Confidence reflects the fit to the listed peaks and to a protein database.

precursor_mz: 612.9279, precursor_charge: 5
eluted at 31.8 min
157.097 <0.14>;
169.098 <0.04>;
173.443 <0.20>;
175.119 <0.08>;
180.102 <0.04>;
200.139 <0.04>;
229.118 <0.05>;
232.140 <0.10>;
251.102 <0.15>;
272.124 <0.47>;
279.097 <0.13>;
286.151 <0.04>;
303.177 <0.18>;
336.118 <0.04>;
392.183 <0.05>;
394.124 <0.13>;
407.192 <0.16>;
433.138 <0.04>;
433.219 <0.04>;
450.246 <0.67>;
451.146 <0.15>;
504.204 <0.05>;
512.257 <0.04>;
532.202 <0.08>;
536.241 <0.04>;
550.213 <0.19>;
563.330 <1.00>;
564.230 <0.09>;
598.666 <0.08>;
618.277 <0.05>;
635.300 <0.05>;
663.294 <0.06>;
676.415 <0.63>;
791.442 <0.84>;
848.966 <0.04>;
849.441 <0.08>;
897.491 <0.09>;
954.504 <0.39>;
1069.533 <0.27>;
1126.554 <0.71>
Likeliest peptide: IM(+31.99)NFGAFVEILPGKEGLLHISHIAHER (35%)
Neutral mass: 3059.603 Da
Matched peaks:
| m/z | ion |
|---|---|
| 175.119 | y1+ |
| 286.151 | y2-H2O+ |
| 512.257 | y4+ |
| 598.666 | y16+++ |
| 848.966 | y15++ |
| 849.441 | y7+ |
| 897.491 | y16++ |

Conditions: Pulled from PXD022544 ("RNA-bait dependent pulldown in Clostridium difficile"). The specimen is from Clostridioides difficile 630. Enzyme: trypsin. Instrument: Orbitrap Fusion, HCD.